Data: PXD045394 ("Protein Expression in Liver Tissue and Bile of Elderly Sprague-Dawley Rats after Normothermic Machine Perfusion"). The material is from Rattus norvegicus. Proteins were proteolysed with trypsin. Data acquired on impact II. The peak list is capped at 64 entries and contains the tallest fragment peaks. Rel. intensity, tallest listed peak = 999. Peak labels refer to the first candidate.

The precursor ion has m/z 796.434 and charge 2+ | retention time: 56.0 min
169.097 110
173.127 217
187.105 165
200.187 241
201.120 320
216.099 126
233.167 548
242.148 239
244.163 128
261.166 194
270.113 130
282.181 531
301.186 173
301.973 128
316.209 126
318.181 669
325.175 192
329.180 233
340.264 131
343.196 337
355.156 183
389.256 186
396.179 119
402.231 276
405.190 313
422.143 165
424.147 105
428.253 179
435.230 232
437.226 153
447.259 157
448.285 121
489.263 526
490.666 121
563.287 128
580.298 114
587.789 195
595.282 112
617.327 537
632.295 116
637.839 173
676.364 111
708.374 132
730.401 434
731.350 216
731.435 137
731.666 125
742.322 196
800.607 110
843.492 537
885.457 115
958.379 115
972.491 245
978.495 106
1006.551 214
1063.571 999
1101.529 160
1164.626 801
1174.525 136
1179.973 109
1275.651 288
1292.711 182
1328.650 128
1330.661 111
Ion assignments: {"244.163": "y2 +PK", "301.186": "y3 +G", "402.231": "y4 +T", "489.263": "y5 +S", "617.327": "y6 +Q", "730.401": "y7 +I", "843.492": "y8 +L", "1006.551": "y9 +Y", "1063.571": "y10 +G", "1164.626": "y11 +T", "187.105": "b2 +VS", "428.253": "b4 +IQ", "1275.651": "y12-NH3", "637.839": "y12-H2O^2", "169.097": "b2-H2O", "282.181": "b3-H2O", "242.148": "IQ internal", "329.180": "SIQ internal", "343.196": "IQT internal", "447.259": "GYLI internal"}
Call: VSIQTGYLIQSTGPK
How sure: 99%
Modifications: none | Share of listed intensity explained: 47% | Backbone bonds with an ion: 11 of 14 | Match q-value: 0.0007 | Protein: StAR-related lipid transfer domain containing 10 (Stard10, Q5BJN1) | Taxon: Rattus norvegicus | Precursor neutral mass: 1590.853 Da